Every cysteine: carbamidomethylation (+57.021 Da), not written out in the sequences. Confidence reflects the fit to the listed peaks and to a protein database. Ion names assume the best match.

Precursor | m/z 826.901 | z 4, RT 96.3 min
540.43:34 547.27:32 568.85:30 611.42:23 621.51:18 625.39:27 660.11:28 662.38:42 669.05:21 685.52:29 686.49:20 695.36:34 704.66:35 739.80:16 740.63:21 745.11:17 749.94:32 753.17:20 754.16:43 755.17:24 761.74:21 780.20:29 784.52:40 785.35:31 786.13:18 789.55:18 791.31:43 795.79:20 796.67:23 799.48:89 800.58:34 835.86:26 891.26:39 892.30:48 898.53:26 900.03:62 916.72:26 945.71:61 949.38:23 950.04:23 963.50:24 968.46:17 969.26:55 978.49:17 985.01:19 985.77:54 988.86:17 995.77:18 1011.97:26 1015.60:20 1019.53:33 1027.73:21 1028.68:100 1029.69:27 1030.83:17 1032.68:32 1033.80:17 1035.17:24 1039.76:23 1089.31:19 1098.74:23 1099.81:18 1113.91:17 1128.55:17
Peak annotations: y(4) at 547.27, y(5) at 662.38, y(6) at 799.48, y(7) at 898.53, y(8) at 1027.73, y(9) at 1128.55, y(16)²⁺ at 900.03, y(18)²⁺ at 985.01, y(19)²⁺ at 1028.68, y(21)²⁺ at 1113.91, y(27)³⁺ at 945.71, b(16)²⁺ at 754.16, b(20)²⁺ at 968.46, b(22)²⁺ at 1032.68, b(23)²⁺ at 1089.31, b(7)-H2O at 611.42, y(6)+i at 800.58
Call: GLTQASANAQDGISAVQTAEGALTEVHDMLQR plus a sodium ion in place of a proton (+21.982 Da), site not determined [0.90]

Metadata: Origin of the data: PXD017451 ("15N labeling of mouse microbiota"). Sample details: organism: Mus musculus gut microbiota; material: stool; treatment: 15N-labelled diet; mixture: labelled sample plus unlabelled day 0 reference. Digestion of the proteins employed trypsin. Setup: LTQ Orbitrap Elite, CID. Expect fragment mass errors of up to 0.5 m/z.